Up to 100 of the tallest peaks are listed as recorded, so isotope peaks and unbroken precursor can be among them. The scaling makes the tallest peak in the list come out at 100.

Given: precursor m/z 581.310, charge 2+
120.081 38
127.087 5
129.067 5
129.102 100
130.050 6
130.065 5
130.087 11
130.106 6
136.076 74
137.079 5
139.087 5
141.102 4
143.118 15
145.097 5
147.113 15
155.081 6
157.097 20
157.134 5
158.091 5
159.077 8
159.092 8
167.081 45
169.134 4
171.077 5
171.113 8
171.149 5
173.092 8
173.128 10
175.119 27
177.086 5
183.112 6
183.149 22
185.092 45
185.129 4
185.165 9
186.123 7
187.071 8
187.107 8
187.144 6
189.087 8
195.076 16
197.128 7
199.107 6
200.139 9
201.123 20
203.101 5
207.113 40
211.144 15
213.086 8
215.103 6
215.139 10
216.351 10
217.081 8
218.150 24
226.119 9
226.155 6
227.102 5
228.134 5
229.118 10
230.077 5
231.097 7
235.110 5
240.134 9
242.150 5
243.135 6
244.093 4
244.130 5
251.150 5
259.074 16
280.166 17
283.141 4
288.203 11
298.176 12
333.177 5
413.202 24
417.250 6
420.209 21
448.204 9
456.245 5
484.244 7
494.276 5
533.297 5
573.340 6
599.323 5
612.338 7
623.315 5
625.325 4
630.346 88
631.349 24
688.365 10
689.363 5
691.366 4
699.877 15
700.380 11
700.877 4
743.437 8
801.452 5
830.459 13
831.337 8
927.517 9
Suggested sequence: AYPSIPISDAK (0.99)
Monoisotopic mass: 1160.6077 Da
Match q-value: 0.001
Measured neutral mass: 1160.605 Da
Residues the ladder does not order: A1-Y2
Fragment assignments: y1 147.11, y2 218.15, y3 333.18, y4 420.21, y5 533.30, y6 630.35, y7 743.44, y8 830.46, y9 927.52, b2 235.11, y1-H2O 129.10, y1-NH3 130.09, y2-H2O 200.14, y2-NH3 201.12, y6-H2O 612.34, a2 207.11, int PSI-H2O 280.17, int PSI 298.18, int PISD 413.20, int PISDA 484.24, immonium Y 136.08, immonium Y iso1 137.08, y6 iso1 631.35

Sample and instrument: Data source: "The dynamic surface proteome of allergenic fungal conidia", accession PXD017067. Conditions of this sample: organism: Alternaria alternata; material: resting conidia. The proteins underwent trypsin digestion. Mass spectrometer: Q Exactive.